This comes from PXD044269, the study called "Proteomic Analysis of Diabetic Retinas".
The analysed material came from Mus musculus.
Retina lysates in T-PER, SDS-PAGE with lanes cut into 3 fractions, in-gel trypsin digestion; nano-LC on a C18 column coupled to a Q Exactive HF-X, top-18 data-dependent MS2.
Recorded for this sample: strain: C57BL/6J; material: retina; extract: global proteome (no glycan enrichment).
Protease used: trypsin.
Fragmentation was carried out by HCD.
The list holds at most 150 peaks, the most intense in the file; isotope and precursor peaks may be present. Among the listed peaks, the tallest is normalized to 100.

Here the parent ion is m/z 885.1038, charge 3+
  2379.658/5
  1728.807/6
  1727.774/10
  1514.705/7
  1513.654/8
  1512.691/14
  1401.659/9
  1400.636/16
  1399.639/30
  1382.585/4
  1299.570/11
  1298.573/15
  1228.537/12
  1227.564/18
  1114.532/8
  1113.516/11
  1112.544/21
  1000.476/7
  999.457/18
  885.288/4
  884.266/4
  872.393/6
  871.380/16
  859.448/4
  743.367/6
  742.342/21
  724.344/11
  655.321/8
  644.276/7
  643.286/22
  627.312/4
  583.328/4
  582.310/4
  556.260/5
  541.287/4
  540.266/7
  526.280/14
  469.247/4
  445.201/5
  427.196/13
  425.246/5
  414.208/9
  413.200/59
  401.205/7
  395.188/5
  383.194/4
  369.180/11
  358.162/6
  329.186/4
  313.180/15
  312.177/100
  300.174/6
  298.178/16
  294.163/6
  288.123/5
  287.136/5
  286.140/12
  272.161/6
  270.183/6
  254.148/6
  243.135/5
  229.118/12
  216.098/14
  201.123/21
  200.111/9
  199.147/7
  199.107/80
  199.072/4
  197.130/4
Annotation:
312.18	y2 +HR
643.29	y5 +SED
742.34	y6 +V
871.38	y7 +E
999.46	y8 +Q
1112.54	y9 +L
1227.56	y10 +D
1298.57	y11 +A
1399.64	y12 +T
199.11	b2 +[Delta:H(2)C(2)]-TA
298.18	b3 +V
413.20	b4 +D
526.28	b5 +L
655.32	b6 +E
427.20	y7-H2O 2+
395.19	b4-H2O
724.34	b7-H2O
270.18	a3
201.12	int. SL
216.10	int. SQ
229.12	int. DL
243.14	int. LE
254.15	int. SLA-H2O
272.16	int. SLA
286.14	int. AVD
287.14	int. ASQ
358.16	int. DLE
401.21	int. ESLA
200.11	b2 isotope
313.18	y2 isotope
414.21	b4 isotope
1299.57	y11 isotope
1400.64	y12 isotope
Possible sequences:
- [Delta:H(2)C(2)]-TAVDLESLASQLTADLQEVSEDHR | 90%
Theoretical neutral mass: 2652.2879 Da
Precursor mass error: +0.6 ppm
Protein: Retinol-binding protein 3 (Rbp3, P49194)
Taxon: Mus musculus
Observed mass: 2652.290 Da
Order taken from the database: T1-A2, S7-L12, S20-D22, H23-R24